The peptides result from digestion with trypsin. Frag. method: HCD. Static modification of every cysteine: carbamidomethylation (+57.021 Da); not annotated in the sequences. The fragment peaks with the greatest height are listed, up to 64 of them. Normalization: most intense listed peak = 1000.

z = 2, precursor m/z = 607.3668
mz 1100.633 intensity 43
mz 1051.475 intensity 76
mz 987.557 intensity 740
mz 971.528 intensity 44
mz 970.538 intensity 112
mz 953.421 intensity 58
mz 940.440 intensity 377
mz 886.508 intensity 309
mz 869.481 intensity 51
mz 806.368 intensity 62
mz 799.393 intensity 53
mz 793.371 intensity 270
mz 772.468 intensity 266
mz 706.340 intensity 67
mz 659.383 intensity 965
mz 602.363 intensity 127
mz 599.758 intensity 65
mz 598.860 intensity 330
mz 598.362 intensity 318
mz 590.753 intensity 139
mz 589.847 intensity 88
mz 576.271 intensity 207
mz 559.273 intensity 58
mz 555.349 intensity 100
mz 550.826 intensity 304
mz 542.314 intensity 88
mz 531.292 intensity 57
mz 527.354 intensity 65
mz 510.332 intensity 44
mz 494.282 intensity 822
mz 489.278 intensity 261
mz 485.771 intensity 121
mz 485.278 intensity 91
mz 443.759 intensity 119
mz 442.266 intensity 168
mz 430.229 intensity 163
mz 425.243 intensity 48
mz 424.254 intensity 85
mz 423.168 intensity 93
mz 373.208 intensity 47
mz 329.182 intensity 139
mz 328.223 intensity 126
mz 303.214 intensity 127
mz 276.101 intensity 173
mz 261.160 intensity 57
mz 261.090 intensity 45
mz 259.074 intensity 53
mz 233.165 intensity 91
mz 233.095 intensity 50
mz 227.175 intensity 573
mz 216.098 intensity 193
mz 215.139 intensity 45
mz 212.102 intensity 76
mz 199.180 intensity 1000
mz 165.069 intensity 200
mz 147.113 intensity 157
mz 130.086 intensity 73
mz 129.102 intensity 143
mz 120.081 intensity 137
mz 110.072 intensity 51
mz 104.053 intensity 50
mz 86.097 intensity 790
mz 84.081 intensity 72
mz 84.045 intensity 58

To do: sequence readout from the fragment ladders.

Given a precursor m/z of 607.3668 and a charge of 2+, the neutral mass equals 1212.719 Da.

y ladder (C-terminus first), start = water + proton (19.018):
y1 147.113: +128.095 = K
y2 303.214: +156.101 = R
y? 489.278: +186.064 = a gap that may be W, or A + D, or E + G (this step gives no order)
y? 602.363: +113.085 = L/I
y? 659.383: +57.020 = G
y? 772.468: +113.085 = L/I
y? 886.508: +114.040 = N
y? 987.557: +101.049 = T
y? 1100.633: +113.076 = L/I
Taking the last y ion from MH+ leaves 113.09 = L/I

b series | from N-terminus | start H+ (1.007):
b2 227.175: +226.168 = a mass that would fit L/I + L/I
b3 328.223: +101.048 = T
b4 442.266: +114.043 = N
b5 555.349: +113.083 = L/I

Reading, N- to C-terminus: LLTNLGL[gap 186.064]RK (unresolved stretches are given as masses). L stands for leucine or isoleucine, which have the same mass.

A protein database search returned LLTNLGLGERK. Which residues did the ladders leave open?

- GE: calculated 186.064, observed 186.064
The peptide's calculated mass is 1212.719 Da.

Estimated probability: 99%
Assigned peaks: 147.113 is y1+; 303.214 is y2+; 489.278 is y4+; 602.363 is y5+; 659.383 is y6+; 772.468 is y7+; 886.508 is y8+; 443.759 is y8++; 987.557 is y9+; 494.282 is y9++; 1100.633 is y10+; 550.826 is y10++; 227.175 is b2+; 328.223 is b3+; 442.266 is b4+; 555.349 is b5+; 129.102 is y1-H2O+; 130.086 is y1-NH3+; 869.481 is y8-NH3+; 970.538 is y9-NH3+; 485.278 is y9-H2O++; 485.771 is y9-NH3++; 542.314 is y10-NH3++; 424.254 is b4-H2O+; 425.243 is b4-NH3+; 199.180 is a2+; 527.354 is a5+; 598.362 is precursor-H2O++; 215.139 is internal LT; 216.098 is internal TN; 329.182 is internal LTN; 84.045 is immonium E-H2O; 84.081 is immonium K-NH3; 86.097 is immonium L/I; 598.860 is precursor-H2O++ M+1
Likely interfering peptide: M[+15.9949]QFSFEGPEK/2 at m/z 608.27, with 276.101 is b2+; 373.208 is y3+; 423.168 is b3+; 430.229 is y4+; 559.273 is y5+; 706.340 is y6+; 793.371 is y7+; 940.440 is y8+